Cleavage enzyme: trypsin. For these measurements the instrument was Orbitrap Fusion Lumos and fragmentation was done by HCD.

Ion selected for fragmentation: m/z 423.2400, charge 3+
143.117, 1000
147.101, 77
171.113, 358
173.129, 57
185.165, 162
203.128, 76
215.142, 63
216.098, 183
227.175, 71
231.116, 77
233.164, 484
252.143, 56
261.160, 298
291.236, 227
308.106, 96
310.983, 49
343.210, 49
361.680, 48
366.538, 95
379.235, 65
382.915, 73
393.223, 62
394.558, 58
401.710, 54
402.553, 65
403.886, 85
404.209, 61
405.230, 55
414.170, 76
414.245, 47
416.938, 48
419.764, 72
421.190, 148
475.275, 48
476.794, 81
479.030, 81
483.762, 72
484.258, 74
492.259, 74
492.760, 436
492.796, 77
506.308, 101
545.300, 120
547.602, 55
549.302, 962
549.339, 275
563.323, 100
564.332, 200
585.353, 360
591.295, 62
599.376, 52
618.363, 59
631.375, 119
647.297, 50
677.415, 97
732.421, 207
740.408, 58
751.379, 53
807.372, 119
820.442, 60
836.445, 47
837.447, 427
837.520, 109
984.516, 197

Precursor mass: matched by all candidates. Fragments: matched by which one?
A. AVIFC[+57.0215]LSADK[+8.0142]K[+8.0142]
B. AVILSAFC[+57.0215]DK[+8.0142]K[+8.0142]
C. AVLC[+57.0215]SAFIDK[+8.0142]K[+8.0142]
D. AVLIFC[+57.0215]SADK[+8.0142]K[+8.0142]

A; AVIFC[+57.0215]LSADK[+8.0142]K[+8.0142].

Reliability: 0.99
Ion assignments: a2 143.117; b2 171.113; int(IF-CO) 233.164; int(DK[+8.0142]) 252.143; int(IF) 261.160; y2 291.236; int(FC[+57.0215]) 308.106; y9^3+ 366.538; int(IFC[+57.0215]) 421.190; y8^2+ 492.760; y9^2+ 549.302; y5 564.332; b5 591.295; y6 677.415; y7 837.447; y8 984.516